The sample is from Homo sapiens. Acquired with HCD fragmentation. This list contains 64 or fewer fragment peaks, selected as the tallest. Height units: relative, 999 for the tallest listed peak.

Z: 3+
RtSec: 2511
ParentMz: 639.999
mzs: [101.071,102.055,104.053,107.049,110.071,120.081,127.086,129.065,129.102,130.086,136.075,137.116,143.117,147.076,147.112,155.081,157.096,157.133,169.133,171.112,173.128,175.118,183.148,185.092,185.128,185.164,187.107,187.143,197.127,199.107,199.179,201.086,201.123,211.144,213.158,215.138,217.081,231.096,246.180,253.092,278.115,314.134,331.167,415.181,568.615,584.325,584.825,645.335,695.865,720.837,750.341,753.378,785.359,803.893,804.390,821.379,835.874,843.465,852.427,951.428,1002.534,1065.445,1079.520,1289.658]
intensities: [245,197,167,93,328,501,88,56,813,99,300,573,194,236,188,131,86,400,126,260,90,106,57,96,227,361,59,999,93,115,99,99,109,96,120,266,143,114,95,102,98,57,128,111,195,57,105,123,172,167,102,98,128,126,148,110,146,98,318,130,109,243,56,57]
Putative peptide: TIPTDTPLKEENEGFVK [very strong, 99%]
Modifications: none | Chemical formula: C85H136N20O30 | Calculated mass: 1916.9731 Da | Intensity explained: 42% | From protein: C-Jun-amino-terminal kinase-interacting protein 4 (SPAG9, O60271) | Residues: 287-303 | Taxon: Homo sapiens | Observed mass: 1916.975 Da | Order not fixed by the main ion series: T1-I2, P7-L8, E10-G14
Peaks accounted for: 102.055 is E immonium, 120.081 is F immonium, 129.102 is y1-H2O, 130.086 is y1-NH3, 147.112 is y1, 187.143 is a2, 197.127 is y3^2, 215.138 is b2, 246.180 is y2, 314.134 is PTD internal, 415.181 is PTDT internal, 568.615 is y15^3, 645.335 is y11^2, 695.865 is y12^2, 753.378 is y13^2, 803.893 is y14^2, 804.390 is y7-H2O, 852.427 is y15^2, 951.428 is y8, 1079.520 is y9, 1289.658 is y11